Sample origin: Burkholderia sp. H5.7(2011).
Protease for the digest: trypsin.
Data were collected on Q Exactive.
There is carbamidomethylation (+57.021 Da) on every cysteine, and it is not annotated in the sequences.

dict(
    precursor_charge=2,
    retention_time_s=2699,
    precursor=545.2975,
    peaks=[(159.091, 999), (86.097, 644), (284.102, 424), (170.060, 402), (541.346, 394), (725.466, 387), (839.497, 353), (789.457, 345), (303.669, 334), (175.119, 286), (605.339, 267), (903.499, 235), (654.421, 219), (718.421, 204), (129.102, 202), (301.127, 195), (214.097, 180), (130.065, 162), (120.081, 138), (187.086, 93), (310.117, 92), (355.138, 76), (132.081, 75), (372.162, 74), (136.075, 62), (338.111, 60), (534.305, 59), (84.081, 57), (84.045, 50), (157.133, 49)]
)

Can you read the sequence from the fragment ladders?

The precursor at m/z 545.2975 with charge 2+ has a neutral mass of 1088.580 Da.

From the C-terminus, the y series, with water plus one proton (19.018) as its origin:
y1 175.119: +156.101 = R
y 534.305: +359.186 = residues left unassigned
y 605.339: +71.034 = A
y 718.421: +113.082 = L/I
y 789.457: +71.036 = A
y 903.499: +114.042 = N
Subtract the last y ion from the whole peptide (MH+): 186.09 = W

b ions, from the N-terminus, starting at a proton (1.007):
b2 301.127: +300.120 = perhaps H + Y, or N + W (order unknown)
b3 372.162: +71.035 = A

These steps get as far as WNALA[359.186 Da]R, leaving the gaps open. L stands for leucine or isoleucine, which have the same mass.

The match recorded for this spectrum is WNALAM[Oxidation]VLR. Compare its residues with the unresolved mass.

The gap of 359.186 is M[Oxidation]VL, calculated 359.188.
Peptide mass: 1088.580 Da (calculated).

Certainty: 99%
Fragment annotation: 86.10: L/I immonium, 159.09: W immonium, 175.12: y1, 284.10: b2-NH3, 301.13: b2, 355.14: b3-NH3, 372.16: b3, 534.31: y4, 605.34: y5, 654.42: y6-CH4SO, 718.42: y6, 789.46: y7, 839.50: y8-CH4SO, 903.50: y8